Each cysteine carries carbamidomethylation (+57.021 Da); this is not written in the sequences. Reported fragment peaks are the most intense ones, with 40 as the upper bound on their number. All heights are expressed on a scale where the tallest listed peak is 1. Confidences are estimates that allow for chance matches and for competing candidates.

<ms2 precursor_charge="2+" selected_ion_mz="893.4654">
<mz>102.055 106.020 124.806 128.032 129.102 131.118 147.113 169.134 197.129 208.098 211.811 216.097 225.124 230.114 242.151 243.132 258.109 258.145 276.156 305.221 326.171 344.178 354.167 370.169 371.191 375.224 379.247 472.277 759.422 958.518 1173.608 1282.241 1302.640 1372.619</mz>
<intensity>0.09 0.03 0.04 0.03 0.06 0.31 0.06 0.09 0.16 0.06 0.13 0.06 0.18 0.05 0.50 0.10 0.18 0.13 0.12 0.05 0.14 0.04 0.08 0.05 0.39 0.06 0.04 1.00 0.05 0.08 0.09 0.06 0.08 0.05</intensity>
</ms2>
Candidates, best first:
1) IQELESQGAASTVPVEK (confidence 99%)
PTMs: none
Calculated mass: 1784.9156 Da
Bonds covered: 10 of 16
Protein match: ParB/RepB/Spo0J family partition protein (parB, Q7WWW7)
Position in protein: 49-65
Neutral mass: 1784.916 Da
Peak annotations: imm. E 102.055; y1-H2O 129.102; y1 147.113; internal VP-CO 169.134; internal VP 197.129; internal SQ 216.097; b2-NH3 225.124; internal AAS 230.114; b2 242.151; internal EL 243.132; internal QE 258.109; y2-H2O 258.145; y2 276.156; internal PVE 326.171; b3-NH3 354.167; b3 371.191; y3 375.224; y4 472.277; y7 759.422; y10 958.518; y12 1173.608; y13 1302.640

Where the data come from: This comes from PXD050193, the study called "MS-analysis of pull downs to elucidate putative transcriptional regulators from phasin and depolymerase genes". Sample species: Cupriavidus necator H16. Sample conditions: strain: Re2058/pCB113 (derived from H16); material: promoter pull-down eluate from crude protein extract; medium: mineral salts medium with canola oil and urea; treatment: promoter DNA pull-down. The peptides result from digestion with trypsin. Mass spectrometer used: Q Exactive HF. Processing: isotope clusters collapsed and converted to charge 1; other peaks left as measured.